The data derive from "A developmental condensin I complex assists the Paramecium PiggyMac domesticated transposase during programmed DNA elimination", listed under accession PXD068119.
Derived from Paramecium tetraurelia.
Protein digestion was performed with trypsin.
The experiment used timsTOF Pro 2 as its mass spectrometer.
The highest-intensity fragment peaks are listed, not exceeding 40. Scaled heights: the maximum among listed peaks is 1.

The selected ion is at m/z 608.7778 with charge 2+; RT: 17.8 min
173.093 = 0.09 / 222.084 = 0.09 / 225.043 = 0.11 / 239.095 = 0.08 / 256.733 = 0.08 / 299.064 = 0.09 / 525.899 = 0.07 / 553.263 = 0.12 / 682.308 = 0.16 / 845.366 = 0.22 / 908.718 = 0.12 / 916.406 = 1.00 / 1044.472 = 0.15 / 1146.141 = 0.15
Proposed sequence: TAQAYENEYK
Estimated probability: 0.99
Mods: none | Intensity explained: 69% | Bonds covered: 5 of 9 | Measured neutral mass: 1215.541 Da | Order not fixed by the main ion series: T1-A2, N7-K10
Assigned peaks: b2 = 173.093 | y4 = 553.263 | y5 = 682.308 | y6 = 845.366 | y7 = 916.406 | y8 = 1044.472